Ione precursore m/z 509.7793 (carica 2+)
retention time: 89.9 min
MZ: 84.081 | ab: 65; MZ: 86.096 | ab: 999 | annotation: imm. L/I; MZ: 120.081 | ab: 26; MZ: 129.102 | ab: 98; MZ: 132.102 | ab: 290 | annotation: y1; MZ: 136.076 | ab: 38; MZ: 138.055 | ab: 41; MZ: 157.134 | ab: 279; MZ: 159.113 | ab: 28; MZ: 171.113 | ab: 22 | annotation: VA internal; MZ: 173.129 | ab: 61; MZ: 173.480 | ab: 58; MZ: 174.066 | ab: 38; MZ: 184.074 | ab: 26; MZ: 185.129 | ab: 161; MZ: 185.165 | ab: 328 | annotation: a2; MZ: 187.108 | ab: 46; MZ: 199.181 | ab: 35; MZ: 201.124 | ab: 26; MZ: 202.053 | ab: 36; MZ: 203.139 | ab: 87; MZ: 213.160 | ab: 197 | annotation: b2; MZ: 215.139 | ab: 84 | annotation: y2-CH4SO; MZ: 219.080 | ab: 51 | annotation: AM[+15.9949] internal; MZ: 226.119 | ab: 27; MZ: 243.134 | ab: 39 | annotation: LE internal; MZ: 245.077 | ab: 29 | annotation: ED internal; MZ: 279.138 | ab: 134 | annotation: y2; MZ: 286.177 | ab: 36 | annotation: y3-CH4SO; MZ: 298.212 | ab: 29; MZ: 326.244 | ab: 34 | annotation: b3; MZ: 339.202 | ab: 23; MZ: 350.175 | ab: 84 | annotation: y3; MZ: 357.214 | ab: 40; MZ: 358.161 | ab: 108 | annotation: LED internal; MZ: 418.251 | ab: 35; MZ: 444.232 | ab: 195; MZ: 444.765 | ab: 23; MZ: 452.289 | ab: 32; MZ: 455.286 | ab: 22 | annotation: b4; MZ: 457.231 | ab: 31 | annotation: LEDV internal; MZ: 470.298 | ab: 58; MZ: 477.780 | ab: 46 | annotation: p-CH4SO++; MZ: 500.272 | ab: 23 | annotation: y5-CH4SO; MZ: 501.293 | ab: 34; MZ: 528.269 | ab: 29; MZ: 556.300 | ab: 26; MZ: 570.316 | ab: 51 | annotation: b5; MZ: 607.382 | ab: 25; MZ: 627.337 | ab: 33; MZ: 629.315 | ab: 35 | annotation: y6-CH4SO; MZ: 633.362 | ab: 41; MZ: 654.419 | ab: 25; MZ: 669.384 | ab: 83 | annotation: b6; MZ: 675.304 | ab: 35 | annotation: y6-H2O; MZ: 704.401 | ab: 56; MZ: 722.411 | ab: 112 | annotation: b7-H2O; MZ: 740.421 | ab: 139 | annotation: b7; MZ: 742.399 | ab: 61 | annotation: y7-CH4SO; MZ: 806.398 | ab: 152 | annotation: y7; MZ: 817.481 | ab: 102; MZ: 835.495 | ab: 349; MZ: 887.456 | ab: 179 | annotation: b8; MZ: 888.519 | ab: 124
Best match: VILEDVAM[+15.9949]L
P(correct): 99%
PTMs: oxidation on M8; Monoisotopic mass: 1017.5416 Da; Explained intensity: 58%; Cleavages seen: 7 of 8; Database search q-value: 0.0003; Protein: Bifunctional glutamate/proline--tRNA ligase (EPRS1, P07814); Protein positions: 251-259; Taxon: Homo sapiens; Precursor neutral mass: 1017.544 Da
Further peaks fit a co-eluting peptide: ALLDKLYAL [z=2] - 185.13 -> b2, 203.14 -> y2, 298.21 -> b3, 607.38 -> y5, 654.42 -> b6, 817.48 -> b7, 835.50 -> y7, 888.52 -> b8

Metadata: Organism of origin: Homo sapiens. Recorded for this sample: run type: fraction series; strain: SK-N-MC expressing HLA-A*02:01; material: cells; health: Ewing sarcoma; treatment: interferon gamma; dose: 100 IU/mL; time: 24 h; extract: HLA class I peptides (bb7.2 immunoprecipitation); fraction: 2. Enzyme: none (no digestion step). Fragmentation: HCD; instrument: Orbitrap Fusion.